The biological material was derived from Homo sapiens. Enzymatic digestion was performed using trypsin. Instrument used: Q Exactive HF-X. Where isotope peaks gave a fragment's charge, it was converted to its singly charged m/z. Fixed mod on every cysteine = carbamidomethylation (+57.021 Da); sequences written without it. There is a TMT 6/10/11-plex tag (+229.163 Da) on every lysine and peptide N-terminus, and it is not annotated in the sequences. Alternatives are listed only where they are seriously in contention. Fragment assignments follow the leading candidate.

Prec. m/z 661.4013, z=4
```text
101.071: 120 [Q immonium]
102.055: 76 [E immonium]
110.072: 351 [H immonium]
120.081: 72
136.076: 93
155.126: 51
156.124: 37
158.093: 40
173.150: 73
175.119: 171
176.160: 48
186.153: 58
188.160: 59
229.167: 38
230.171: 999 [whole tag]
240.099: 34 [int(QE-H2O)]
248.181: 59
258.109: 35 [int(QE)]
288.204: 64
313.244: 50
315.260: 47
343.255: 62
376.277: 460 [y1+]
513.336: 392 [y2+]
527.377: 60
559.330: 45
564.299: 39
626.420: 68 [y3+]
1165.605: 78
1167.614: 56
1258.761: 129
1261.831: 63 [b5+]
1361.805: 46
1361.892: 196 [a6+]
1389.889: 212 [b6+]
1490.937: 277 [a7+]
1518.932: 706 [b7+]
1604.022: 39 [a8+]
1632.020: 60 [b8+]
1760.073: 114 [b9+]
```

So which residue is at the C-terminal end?
Residue: lysine (K).

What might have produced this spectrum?
KKVMSQEIQEQLHK (almost certain, 99%)

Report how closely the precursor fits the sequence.
Since the calculated m/z is 661.4013, the error works out to 0.0 ppm.

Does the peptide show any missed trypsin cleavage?
Count: 2. Location: after K1 and K2.

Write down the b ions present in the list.
b5, b6, b7, b8 and b9.

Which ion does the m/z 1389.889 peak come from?
The ion b6+ gives the peak at m/z 1389.889; it corresponds to the first 6 residues (KKVMSQ), charge 1+.